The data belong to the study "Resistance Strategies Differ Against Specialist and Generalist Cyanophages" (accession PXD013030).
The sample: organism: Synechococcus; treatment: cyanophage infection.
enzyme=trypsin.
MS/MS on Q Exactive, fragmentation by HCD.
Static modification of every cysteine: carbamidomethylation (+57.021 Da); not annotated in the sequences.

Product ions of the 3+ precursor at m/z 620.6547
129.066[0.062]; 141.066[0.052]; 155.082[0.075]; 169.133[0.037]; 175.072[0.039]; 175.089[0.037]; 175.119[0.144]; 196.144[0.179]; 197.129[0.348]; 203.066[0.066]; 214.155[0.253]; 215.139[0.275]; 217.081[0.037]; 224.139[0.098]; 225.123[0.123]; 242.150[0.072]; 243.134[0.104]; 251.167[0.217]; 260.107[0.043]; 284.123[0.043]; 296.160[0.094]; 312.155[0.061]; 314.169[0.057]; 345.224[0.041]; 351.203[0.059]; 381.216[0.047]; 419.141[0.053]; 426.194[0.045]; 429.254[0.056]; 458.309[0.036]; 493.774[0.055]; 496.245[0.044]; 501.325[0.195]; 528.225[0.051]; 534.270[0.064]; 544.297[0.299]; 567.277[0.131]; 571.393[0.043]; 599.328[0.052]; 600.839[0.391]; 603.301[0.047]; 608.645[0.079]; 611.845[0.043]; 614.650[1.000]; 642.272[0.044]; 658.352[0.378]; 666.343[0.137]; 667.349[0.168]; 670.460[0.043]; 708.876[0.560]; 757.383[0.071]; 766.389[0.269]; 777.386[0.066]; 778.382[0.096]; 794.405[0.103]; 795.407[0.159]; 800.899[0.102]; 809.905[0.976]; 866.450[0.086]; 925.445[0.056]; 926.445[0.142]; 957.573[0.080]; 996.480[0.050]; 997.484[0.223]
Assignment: QLSDTDITEQIN(deam)GLRR (confidence 99%)
Mods: deamidation on N12; Precursor mass error: +2.0 ppm; Explained intensity: 70%; Bonds covered: 11 of 15; Precursor neutral mass: 1858.942 Da; Residues whose order the peaks leave open: Q10-N12, G13-R15
Interpreted peaks:
internal SD-CO: 175.072
y1: 175.119
internal IT-H2O: 197.129
internal SD: 203.066
a2: 214.155
internal IT: 215.139
internal DT: 217.081
b2-H2O: 224.139
b2-NH3: 225.123
b2: 242.150
y4++: 251.167
b3-NH3: 312.155
internal SDTD: 419.141
b4-H2O: 426.194
y7++: 429.254
y8++: 493.774
y4: 501.325
b5-NH3: 528.225
y9++: 544.297
y5-NH3: 599.328
y10++: 600.839
parent-H2O+++: 614.650
b6-H2O: 642.272
y11++: 658.352
y12++: 708.876
y13-H2O++: 757.383
y13++: 766.389
y14-H2O++: 800.899
y14++: 809.905
y15++: 866.450